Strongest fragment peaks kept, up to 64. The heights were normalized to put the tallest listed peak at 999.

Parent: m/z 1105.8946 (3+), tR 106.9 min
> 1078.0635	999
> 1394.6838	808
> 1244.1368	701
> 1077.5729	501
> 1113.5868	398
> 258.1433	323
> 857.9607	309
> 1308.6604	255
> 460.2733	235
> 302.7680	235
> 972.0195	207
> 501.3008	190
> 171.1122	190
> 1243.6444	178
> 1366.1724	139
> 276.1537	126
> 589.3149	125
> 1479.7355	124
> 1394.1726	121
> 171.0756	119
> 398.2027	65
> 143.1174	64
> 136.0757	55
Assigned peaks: y2+ 276.1537, y4+ 460.2733, y5+ 589.3149, y15++ 857.9607, y17++ 972.0195, y19++ 1077.5729, y23++ 1243.6444, y26++ 1394.1726, b2+ 171.1122, b3+ 258.1433, b5-H2O+ 398.2027, a2+ 143.1174, y19++ isotope 1078.0635
Ranking:
1. GLSTGLGDEGGFAPNLDSN[Deamidated]REALELIVEAIEK (favoured)

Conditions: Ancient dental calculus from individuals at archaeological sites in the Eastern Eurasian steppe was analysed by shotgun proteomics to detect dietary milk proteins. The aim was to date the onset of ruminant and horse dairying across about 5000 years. Dental calculus demineralized, proteins extracted with a modified SP3 protocol, digested and analysed by LC-MS/MS on a Thermo Q Exactive. Recorded for this sample: organism: Homo sapiens (ancient); material: dental calculus; extract: demineralized, SP3 protein extraction. enzyme=trypsin. MS/MS acquired on Q Exactive.